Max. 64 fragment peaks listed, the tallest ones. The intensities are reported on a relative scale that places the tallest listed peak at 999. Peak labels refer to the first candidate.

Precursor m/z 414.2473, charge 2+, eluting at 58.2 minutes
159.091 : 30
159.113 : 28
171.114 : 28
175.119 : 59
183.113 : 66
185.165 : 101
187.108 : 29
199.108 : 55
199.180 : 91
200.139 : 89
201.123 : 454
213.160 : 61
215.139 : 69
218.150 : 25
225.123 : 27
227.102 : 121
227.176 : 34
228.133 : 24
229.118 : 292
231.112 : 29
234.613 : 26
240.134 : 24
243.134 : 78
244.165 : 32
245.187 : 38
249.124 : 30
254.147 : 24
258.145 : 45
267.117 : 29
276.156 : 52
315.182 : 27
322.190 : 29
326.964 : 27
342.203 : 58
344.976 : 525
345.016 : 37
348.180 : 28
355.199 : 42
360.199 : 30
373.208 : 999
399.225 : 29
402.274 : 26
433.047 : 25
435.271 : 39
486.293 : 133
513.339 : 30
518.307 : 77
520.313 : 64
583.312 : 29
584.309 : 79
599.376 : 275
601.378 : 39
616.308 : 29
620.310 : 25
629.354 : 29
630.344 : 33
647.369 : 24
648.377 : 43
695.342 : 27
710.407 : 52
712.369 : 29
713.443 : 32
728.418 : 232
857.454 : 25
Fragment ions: y_2 +EK = 276.156, y_3 +P = 373.208, y_4 +L = 486.293, y_5 +L = 599.376, y_6 +E = 728.418, b_2 +VE = 229.118, b_3 +L = 342.203, y_2-H2O = 258.145, y_3-H2O = 355.199, y_6-H2O = 710.407, a_2 = 201.123, int(PE-CO) = 199.108, int(LL-CO) = 199.180, int(EL-CO) = 215.139, int(EL-H2O) = 225.123, int(PE) = 227.102, int(LL) = 227.176, int(EL) = 243.134
Best hit: VELLPEK
Posterior probability: 99%
PTMs: none
Chemical formula: C38H66N8O12
Calculated mass: 826.4800 Da
Precursor error: +0.0 ppm
Intensity explained: 58%
Cleavages seen: 5 of 6
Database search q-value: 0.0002
Species: Aquifex aeolicus
Neutral mass: 826.480 Da

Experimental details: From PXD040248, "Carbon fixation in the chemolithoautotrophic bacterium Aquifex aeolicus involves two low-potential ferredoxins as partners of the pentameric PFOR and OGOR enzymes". Taxonomy: Aquifex aeolicus. Recorded for this sample: strain: VF5; material: cells; medium: SME mineral medium with H2/CO2 and thiosulfate; time: late exponential phase; extract: soluble fraction. Enzymatic digestion was performed using trypsin. Measured on Q Exactive (HCD).